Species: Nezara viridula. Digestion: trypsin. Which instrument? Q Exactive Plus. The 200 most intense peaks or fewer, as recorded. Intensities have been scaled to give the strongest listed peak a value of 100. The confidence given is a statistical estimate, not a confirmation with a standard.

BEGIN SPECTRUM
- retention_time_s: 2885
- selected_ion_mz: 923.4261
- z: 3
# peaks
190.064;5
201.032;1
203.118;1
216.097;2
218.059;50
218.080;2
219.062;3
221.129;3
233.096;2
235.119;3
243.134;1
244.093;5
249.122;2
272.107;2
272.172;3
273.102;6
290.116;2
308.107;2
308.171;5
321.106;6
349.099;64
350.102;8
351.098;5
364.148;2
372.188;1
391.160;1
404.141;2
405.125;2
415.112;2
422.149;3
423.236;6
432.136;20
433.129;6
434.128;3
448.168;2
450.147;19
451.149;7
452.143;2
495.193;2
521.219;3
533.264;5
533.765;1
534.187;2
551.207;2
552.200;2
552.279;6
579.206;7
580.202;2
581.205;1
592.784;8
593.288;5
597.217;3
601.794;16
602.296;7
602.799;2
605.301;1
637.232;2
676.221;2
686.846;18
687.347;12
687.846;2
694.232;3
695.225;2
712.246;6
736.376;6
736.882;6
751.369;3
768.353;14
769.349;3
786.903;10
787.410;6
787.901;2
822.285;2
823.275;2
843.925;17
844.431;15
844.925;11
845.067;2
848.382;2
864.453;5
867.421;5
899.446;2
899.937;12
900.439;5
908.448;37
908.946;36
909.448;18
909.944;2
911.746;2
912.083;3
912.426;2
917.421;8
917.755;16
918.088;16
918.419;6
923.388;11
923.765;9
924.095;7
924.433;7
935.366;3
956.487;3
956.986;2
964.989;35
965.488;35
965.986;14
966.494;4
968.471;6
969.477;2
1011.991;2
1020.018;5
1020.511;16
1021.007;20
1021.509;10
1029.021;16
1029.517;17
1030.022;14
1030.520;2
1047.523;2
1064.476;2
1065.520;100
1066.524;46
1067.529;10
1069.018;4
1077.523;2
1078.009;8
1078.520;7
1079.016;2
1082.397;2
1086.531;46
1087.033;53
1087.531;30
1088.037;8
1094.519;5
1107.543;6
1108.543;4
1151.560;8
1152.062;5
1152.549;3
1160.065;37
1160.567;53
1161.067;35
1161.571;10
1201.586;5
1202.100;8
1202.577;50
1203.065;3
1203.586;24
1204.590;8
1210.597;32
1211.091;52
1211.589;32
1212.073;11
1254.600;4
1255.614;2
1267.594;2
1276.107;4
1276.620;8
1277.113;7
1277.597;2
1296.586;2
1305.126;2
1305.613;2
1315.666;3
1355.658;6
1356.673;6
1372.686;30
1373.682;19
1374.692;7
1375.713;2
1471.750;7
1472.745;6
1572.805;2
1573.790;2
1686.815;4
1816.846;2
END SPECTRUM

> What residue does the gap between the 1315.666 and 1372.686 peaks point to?
Gap: 57.020 | Match: glycine (G) | Residue mass: 57.021

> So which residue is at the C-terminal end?
That is arginine (R).

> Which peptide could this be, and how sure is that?
C[Carbamidomethyl]GMTFDQLENTVGIHPTVSEEFTR (firm, 99%)

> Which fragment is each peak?
190.064 (a2), 203.118 (y3-H2O^2), 216.097 (NT internal), 218.059 (b2), 219.062 (b2 13C), 221.129 (TF-CO internal), 233.096 (MT internal), 235.119 (HP internal), 243.134 (LE internal), 244.093 (DQ internal), 249.122 (TF internal), 272.107 (GMT-H2O internal), 290.116 (GMT internal), 308.171 (GIH internal), 321.106 (a3), 349.099 (b3), 350.102 (b3 13C), 364.148 (TFD internal), 372.188 (NTVG internal), 391.160 (FDQ internal), 422.149 (a4), 423.236 (y3), 432.136 (b4-H2O), 450.147 (b4), 451.149 (b4 13C), 495.193 (MTFD internal), 533.264 (y9^2), 533.765 (y9^2 13C), 552.279 (y4), 579.206 (b5-H2O), 592.784 (y10-H2O^2), 593.288 (y10-H2O^2 13C), 597.217 (b5), 601.794 (y10^2), 602.296 (y10^2 13C), 602.799 (y10^2 13C2), 686.846 (y12^2), 687.347 (y12^2 13C), 687.846 (y12^2 13C2), 694.232 (b6-H2O), 712.246 (b6), 736.376 (y13^2), 736.882 (y13^2 13C), 768.353 (y6), 769.349 (y6 13C), 786.903 (y14^2), 787.410 (y14^2 13C), 822.285 (b7-H2O), 823.275 (b7-NH3), 843.925 (y15^2), 844.431 (y15^2 13C), 867.421 (y7), 899.446 (y16-H2O^2), 899.937 (y16-NH3^2), 900.439 (y16-NH3^2 13C), 908.448 (y16^2), 908.946 (y16^2 13C), 909.448 (y16^2 13C2), 909.944 (y16^2 13C3), 917.421 (p-H2O^3), 917.755 (p-NH3^3), 918.088 (p-NH3^3 13C), 918.419 (p-NH3^3 13C2), 935.366 (b8-H2O), 964.989 (y17^2), 965.488 (y17^2 13C), 965.986 (y17^2 13C2), 966.494 (y17^2 13C3), 968.471 (y8), 969.477 (y8 13C), 1020.018 (y18-H2O^2), 1020.511 (y18-NH3^2), 1021.007 (y18-NH3^2 13C), 1021.509 (y18-NH3^2 13C2), 1029.021 (y18^2), 1029.517 (y18^2 13C), 1030.022 (y18^2 13C2), 1030.520 (y18^2 13C3), 1065.520 (y9), 1066.524 (y9 13C), 1067.529 (y9 13C2), 1077.523 (y19-H2O^2), 1078.009 (y19-NH3^2), 1078.520 (y19-NH3^2 13C), 1079.016 (y19-NH3^2 13C2), 1086.531 (y19^2), 1087.033 (y19^2 13C), 1087.531 (y19^2 13C2), 1088.037 (y19^2 13C3), 1151.560 (y20-NH3^2), 1152.062 (y20-NH3^2 13C), 1160.065 (y20^2), 1160.567 (y20^2 13C), 1161.067 (y20^2 13C2), 1161.571 (y20^2 13C3), 1201.586 (y21-H2O^2), 1202.577 (y10), 1203.586 (y10 13C), 1204.590 (y10 13C2), 1210.597 (y21^2), 1211.091 (y21^2 13C), 1211.589 (y21^2 13C2), 1267.594 (y22-NH3^2), 1276.107 (y22^2), 1315.666 (y11), 1355.658 (y12-NH3), 1356.673 (y12-NH3 13C), 1372.686 (y12), 1373.682 (y12 13C), 1374.692 (y12 13C2), 1471.750 (y13), 1472.745 (y13 13C), 1572.805 (y14)